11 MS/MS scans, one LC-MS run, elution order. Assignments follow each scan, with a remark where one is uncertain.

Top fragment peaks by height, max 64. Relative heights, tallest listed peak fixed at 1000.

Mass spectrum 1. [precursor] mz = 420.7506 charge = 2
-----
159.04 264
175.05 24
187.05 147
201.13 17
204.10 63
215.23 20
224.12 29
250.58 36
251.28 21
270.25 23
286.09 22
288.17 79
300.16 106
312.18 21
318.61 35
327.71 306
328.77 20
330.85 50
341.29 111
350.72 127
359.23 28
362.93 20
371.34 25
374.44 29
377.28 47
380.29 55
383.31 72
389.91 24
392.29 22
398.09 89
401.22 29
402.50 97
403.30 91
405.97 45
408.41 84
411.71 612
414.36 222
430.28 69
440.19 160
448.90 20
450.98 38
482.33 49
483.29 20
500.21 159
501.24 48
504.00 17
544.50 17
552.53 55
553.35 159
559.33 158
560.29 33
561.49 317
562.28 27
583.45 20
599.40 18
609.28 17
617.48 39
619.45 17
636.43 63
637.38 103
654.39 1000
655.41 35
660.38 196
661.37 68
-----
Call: SVTLVH[+57.0215]K (prob. 40%); else SVTLVHK[+57.0215] (prob. 35%)
Localization is not certain.
Fragment matches for the first candidate: y2 = 341.29; y3 = 440.19; y4 = 553.35; y5 = 654.39; y5^2 = 327.71; b2 = 187.05; b3 = 288.17; b4 = 401.22; b5 = 500.21; y5-18 = 636.43; y5-17 = 637.38; b3-18 = 270.25; b4-18 = 383.31; b5-18 = 482.33; a2 = 159.04; prec-18^2 = 411.71; b5-18+i = 483.29; b5+i = 501.24; y5+i = 655.41

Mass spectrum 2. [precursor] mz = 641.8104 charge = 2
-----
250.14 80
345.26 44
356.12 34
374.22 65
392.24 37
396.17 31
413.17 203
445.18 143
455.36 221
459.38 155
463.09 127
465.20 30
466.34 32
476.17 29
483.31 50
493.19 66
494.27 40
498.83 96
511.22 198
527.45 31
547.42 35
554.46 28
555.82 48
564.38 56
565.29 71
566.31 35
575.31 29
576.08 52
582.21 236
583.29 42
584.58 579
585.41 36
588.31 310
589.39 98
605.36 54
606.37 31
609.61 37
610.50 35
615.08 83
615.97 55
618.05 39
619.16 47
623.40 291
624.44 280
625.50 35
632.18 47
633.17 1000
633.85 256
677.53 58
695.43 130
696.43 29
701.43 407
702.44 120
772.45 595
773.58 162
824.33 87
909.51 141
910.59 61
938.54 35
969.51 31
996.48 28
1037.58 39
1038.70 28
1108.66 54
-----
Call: N[+0.9840]GNSHAIENVAR (prob. 98%)
Monoisotopic mass: 1281.6062 Da; Cleavages seen: 11 of 11; Protein: Glycine--tRNA ligase beta subunit (glyS, P54381)
Fragment matches: y3 = 345.26; y4 = 459.38; y5 = 588.31; y6 = 701.43; y7 = 772.45; y8 = 909.51; y8^2 = 455.36; y9 = 996.48; y9^2 = 498.83; y10^2 = 555.82; y11^2 = 584.58; b4 = 374.22; b5 = 511.22; b6 = 582.21; b7 = 695.43; b8 = 824.33; b9 = 938.54; b10 = 1037.58; b11 = 1108.66; b4-18 = 356.12; b5-18 = 493.19; b6-17 = 565.29; a5 = 483.31; prec-18^2 = 633.17; b6-17+i = 566.31; b6+i = 583.29; y5+i = 589.39; b7+i = 696.43; y6+i = 702.44; y7+i = 773.58; y8+i = 910.59; b10+i = 1038.70

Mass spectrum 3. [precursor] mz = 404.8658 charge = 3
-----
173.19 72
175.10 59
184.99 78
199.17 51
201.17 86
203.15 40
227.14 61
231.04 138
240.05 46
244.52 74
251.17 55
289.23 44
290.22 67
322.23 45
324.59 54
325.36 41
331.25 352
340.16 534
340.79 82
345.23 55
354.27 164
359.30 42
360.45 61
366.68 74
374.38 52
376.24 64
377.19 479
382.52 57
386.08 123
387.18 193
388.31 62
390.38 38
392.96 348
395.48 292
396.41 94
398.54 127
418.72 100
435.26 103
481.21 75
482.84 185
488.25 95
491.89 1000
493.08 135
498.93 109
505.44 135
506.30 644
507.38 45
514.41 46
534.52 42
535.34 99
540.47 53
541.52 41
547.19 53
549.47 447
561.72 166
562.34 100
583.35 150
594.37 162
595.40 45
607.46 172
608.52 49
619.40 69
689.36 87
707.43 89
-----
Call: N[+0.9840]DLHLLESDR (prob. 99%)
Monoisotopic mass: 1211.5782 Da; Cleavages seen: 9 of 9; Protein: Putative NAD(P)H nitroreductase YfkO (yfkO, O34475)
Fragment matches: y1 = 175.10; y2 = 290.22; y3 = 377.19; y4 = 506.30; y5 = 619.40; y7^2 = 435.26; y8^2 = 491.89; y9^2 = 549.47; b2 = 231.04; b4 = 481.21; b5 = 594.37; b6 = 707.43; b6^2 = 354.27; b7^2 = 418.72; y4-18 = 488.25; b6-18 = 689.36; a2 = 203.15; y4+i = 507.38; b5+i = 595.40

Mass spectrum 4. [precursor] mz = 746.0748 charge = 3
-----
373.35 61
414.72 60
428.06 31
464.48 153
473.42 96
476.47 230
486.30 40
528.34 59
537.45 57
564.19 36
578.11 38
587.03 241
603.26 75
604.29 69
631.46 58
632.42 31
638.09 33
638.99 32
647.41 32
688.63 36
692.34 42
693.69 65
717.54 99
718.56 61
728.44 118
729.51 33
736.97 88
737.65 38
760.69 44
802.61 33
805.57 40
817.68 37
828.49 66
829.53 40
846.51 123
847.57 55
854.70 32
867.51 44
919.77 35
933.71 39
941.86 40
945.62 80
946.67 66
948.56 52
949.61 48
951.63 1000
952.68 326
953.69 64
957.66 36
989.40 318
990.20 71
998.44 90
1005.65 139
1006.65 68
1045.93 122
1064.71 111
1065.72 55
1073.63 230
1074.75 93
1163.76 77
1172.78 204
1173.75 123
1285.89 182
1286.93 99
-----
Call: [+26.0157]-RGDYLGGTVQVIPHITNELK (prob. 80%)
Fragment matches: y6 = 717.54; y7 = 854.70; y8 = 951.63; y8^2 = 476.47; y9 = 1064.71; y10 = 1163.76; y17^2 = 941.86; b5 = 631.46; b7^2 = 373.35; b8 = 846.51; b9 = 945.62; b9^2 = 473.42; b10 = 1073.63; b10^2 = 537.45; b11 = 1172.78; b11^2 = 587.03; b12 = 1285.89; b14^2 = 760.69; b16^2 = 867.51; b18^2 = 989.40; b19^2 = 1045.93; y4-17 = 486.30; b7-17 = 728.44; b8-18 = 828.49; y12^3 or b9-18^2 = 464.48; b5+i = 632.42; b7-17+i = 729.51; b8+i = 847.57; y8+i = 952.68; y9+i = 1065.72; b10+i = 1074.75; b11+i = 1173.75; b12+i = 1286.93

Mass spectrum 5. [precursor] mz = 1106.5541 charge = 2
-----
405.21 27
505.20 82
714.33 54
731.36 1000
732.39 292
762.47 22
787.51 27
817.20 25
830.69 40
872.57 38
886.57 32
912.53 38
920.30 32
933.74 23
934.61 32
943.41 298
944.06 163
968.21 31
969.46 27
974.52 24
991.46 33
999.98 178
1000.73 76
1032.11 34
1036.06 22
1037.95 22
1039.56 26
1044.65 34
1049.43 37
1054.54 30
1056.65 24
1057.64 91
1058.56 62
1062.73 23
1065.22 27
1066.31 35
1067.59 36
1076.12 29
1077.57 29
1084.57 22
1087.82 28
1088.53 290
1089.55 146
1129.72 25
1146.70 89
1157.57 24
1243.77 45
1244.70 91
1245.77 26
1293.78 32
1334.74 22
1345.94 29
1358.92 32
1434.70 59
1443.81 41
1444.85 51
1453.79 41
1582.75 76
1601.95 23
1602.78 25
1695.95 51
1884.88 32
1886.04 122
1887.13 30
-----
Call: NVLPEGGTSISVGDTADFLYR selected as M+1 (prob. 70%)
Fragment matches: y8 = 1000.73; y9 = 1057.64; y11 = 1243.77; y13 = 1443.81; y15 = 1601.95; y18 = 1884.88; y18^2 = 943.41; y19^2 = 999.98; y9-18 = 1039.56; y9+i = 1058.56; y15+i = 1602.78

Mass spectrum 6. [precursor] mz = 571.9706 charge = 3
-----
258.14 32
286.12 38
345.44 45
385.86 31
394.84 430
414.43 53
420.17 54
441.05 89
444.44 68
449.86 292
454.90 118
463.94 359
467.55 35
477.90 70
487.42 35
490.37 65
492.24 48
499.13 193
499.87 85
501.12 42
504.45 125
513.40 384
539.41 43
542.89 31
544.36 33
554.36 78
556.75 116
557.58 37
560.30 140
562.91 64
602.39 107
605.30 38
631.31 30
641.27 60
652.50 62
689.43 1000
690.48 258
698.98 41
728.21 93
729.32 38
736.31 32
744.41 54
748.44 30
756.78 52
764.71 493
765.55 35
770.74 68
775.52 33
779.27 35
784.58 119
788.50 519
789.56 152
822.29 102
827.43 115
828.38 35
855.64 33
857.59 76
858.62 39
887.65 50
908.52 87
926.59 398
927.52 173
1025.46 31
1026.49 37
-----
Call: AN[+0.9840]GFHLWVVSDNLLK (prob. 85%)
Monoisotopic mass: 1712.8886 Da; Cleavages seen: 10 of 14; Protein: Aspartate-semialdehyde dehydrogenase (asd, Q04797)
Fragment matches: y4 = 487.42; y5 = 602.39; y6 = 689.43; y7 = 788.50; y7^2 = 394.84; y8 = 887.65; y8^2 = 444.44; y13^2 = 764.71; y14^2 = 822.29; b6 = 641.27; b7 = 827.43; b7^2 = 414.43; b8 = 926.59; b8^2 = 463.94; b9 = 1025.46; b9^2 = 513.40; b10^2 = 556.75; b13^2 = 728.21; b14^2 = 784.58; b8-18 = 908.52; b8-18^2 = 454.90; b9-18^2 = 504.45; y6+i = 690.48; y7+i = 789.56; b7+i = 828.38; b8+i = 927.52

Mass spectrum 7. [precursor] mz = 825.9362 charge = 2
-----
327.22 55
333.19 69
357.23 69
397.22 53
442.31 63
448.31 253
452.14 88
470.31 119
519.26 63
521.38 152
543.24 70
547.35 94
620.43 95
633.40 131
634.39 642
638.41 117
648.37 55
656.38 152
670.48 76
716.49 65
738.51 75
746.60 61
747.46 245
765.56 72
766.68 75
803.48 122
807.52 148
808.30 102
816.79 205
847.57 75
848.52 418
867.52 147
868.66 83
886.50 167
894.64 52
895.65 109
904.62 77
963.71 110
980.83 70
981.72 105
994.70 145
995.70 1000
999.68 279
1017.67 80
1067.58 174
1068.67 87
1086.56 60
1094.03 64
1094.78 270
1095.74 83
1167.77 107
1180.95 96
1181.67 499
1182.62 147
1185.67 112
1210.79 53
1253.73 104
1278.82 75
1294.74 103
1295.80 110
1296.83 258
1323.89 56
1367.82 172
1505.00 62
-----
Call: IGIADSVFTISVN[+0.9840]GEK (prob. 98%)
Monoisotopic mass: 1649.8512 Da; Cleavages seen: 12 of 15; Protein: Acetate kinase (ackA, P37877)
Fragment matches: y3 = 333.19; y4 = 448.31; y5 = 547.35; y6 = 634.39; y7 = 747.46; y8 = 848.52; y9 = 995.70; y10 = 1094.78; y11 = 1181.67; y12 = 1296.83; y13 = 1367.82; b5 = 470.31; b7 = 656.38; b8 = 803.48; b9 = 904.62; b10 = 1017.67; b15 = 1505.00; y12-18 = 1278.82; b7-18 = 638.41; b9-18 = 886.50; b10-18 = 999.68; b11-18 = 1086.56; b12-18 = 1185.67; a4 = 327.22; a5 = 442.31; y10+i = 1095.74; y11+i = 1182.62

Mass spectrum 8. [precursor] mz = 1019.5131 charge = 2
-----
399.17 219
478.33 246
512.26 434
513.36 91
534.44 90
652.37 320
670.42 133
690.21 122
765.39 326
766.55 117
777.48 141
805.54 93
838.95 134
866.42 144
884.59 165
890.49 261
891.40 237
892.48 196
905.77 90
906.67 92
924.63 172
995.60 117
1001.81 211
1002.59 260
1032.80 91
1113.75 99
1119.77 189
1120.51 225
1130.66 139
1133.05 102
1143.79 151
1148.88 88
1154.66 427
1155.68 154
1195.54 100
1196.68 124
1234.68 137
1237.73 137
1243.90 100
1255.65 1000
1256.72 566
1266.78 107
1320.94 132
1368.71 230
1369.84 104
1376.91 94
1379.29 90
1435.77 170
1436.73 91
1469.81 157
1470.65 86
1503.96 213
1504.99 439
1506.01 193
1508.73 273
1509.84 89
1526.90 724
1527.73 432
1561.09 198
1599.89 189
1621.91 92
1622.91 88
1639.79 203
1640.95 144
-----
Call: [+57.0215]-VNQIGTLTETFDAIEMAK (prob. 70%)
Fragment matches: y4 = 478.33; y7 = 777.48; y8 = 924.63; y10 = 1154.66; y11 = 1255.65; y12 = 1368.71; y13 = 1469.81; y14 = 1526.90; y15 = 1639.79; b3 = 399.17; b4 = 512.26; b6 = 670.42; b8 = 884.59; b12 = 1376.91; y11-18 = 1237.73; y14-18 = 1508.73; y15-18 = 1621.91; b6-18 = 652.37; b7-18 = 765.39; b8-18 = 866.42; b9-18 = 995.60; b4+i = 513.36; y10+i = 1155.68; y11+i = 1256.72; y12+i = 1369.84; y13+i = 1470.65; y14-18+i = 1509.84; y14+i = 1527.73; y15-18+i = 1622.91; y15+i = 1640.95

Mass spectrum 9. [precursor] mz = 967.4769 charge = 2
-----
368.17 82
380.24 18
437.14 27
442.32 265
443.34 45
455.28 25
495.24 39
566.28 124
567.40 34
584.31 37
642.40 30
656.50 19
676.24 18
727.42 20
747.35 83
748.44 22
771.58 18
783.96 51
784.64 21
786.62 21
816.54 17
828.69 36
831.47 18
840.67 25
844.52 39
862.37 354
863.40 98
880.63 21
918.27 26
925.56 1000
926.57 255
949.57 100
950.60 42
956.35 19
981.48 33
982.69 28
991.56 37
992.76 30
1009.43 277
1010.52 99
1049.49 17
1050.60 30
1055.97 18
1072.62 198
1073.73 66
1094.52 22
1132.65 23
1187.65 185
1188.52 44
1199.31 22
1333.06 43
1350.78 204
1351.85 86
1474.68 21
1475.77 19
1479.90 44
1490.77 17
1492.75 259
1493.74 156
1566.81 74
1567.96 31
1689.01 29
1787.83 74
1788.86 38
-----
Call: [+26.0157]-DLLSEYDFPGDDVPVVK (prob. 85%)
Monoisotopic mass: 1932.9357 Da; Cleavages seen: 11 of 16; Protein: Elongation factor Tu (tuf, P33166)
Fragment matches: y4 = 442.32; y6 = 656.50; y9 = 925.56; y10 = 1072.62; y11 = 1187.65; y12 = 1350.78; y14 = 1566.81; y14^2 = 783.96; y15^2 = 840.67; b3 = 368.17; b4 = 455.28; b5 = 584.31; b6 = 747.35; b7 = 862.37; b8 = 1009.43; b13 = 1492.75; b15 = 1689.01; b16 = 1787.83; b4-18 = 437.14; b5-18 = 566.28; b7-18 = 844.52; b8-18 = 991.56; b13-18 = 1474.68; a8 = 981.48; y4+i = 443.34; b5-18+i = 567.40; b6+i = 748.44; b7+i = 863.40; y9+i = 926.57; b8+i = 1010.52; y10+i = 1073.73; y11+i = 1188.52; y12+i = 1351.85; b13-18+i = 1475.77; b13+i = 1493.74; y14+i = 1567.96; b16+i = 1788.86

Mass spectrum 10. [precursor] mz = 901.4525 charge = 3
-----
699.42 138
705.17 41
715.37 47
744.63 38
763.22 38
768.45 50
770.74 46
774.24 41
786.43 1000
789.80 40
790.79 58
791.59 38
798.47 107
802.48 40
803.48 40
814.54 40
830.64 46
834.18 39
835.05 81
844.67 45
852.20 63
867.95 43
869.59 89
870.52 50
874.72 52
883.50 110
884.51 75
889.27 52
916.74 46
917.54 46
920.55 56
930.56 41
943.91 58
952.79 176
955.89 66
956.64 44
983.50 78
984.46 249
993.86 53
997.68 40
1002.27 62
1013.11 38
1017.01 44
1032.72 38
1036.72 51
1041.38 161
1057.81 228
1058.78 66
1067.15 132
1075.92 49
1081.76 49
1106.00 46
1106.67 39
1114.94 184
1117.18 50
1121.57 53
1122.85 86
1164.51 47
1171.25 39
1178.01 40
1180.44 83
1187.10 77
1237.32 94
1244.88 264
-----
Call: DNLMFGLALDEENKNQAVFTIYR selected as M+1 (prob. 35%); else DNLMFGLALDEEN[+0.9840]KNQAVFTIYR (prob. 25%); else DNLMFGLALDEENKN[+0.9840]QAVFTIYR (prob. 20%)
A deamidated peptide is hard to tell from a heavier isotope of the unmodified one.
Fragment matches for the first candidate: y5 = 699.42; y6 = 798.47; y7 = 869.59; y8 = 997.68; y18^2 = 1041.38; y19^2 = 1114.94; y20^2 = 1180.44; b17^2 = 952.79; y7+i = 870.52

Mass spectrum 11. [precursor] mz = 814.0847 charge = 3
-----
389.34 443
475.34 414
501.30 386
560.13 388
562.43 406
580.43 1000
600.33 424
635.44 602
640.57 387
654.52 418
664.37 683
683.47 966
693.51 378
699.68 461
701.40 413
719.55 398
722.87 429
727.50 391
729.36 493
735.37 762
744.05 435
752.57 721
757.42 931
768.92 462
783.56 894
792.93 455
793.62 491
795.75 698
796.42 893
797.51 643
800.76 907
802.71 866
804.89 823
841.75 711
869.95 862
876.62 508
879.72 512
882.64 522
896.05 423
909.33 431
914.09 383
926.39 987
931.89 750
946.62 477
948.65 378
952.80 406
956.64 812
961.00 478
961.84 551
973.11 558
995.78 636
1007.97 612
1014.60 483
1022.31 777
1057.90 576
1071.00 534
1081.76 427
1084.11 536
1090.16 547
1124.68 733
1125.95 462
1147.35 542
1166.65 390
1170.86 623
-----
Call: unidentified

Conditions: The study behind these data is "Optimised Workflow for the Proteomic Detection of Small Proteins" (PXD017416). Taxonomy: Bacillus subtilis subsp. subtilis str. 168. It compares small protein enrichment on small-pore solid phase material, alternative proteases to trypsin (Lys-C, Arg-C, chymotrypsin) and a proteogenomic search database, and applies the protocol to cells grown under 14 conditions. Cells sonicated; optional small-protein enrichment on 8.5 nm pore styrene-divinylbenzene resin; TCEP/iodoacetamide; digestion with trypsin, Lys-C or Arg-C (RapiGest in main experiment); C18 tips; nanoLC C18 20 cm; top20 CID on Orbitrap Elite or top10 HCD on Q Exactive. Recorded for this sample: strain: 168 trp+; material: cells; extract: trypsin digest; method: LTQ Orbitrap Elite, CID. Digestion of the proteins employed trypsin. Fragmentation: CID. MS2 resolution: low (0.5 m/z tolerance).